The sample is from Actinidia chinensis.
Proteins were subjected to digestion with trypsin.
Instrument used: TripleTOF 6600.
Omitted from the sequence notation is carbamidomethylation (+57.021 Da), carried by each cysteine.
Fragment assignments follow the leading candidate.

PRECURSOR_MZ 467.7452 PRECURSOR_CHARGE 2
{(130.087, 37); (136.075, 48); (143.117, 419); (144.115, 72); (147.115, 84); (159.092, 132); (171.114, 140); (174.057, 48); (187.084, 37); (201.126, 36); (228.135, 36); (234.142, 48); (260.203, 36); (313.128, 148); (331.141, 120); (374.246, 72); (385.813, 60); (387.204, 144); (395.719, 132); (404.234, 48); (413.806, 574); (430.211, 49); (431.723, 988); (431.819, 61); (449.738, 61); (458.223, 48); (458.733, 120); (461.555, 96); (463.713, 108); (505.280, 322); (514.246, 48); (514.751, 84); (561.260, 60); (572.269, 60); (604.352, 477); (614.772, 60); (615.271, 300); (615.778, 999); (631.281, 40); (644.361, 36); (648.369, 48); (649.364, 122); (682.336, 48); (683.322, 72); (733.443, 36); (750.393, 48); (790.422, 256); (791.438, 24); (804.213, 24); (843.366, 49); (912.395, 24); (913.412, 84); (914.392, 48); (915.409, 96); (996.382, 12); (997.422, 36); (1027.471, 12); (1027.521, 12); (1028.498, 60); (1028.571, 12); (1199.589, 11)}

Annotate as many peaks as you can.
147.12: y1 | 374.25: y3 | 505.28: y4 | 604.35: y5 | 790.42: y6 | 395.72: y6^2+ | 331.14: b3 | 430.21: b4 | 130.09: y1-NH3 | 387.20: y6-NH3^2+ | 313.13: b3-H2O | 458.73: precursor-H2O^2+ | 159.09: imm W

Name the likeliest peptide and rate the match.
GSWVMNLK (0.99)

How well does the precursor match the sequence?
The deviation from the calculated m/z of 467.7444 is +1.7 ppm.

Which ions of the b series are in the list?
b3 and b4.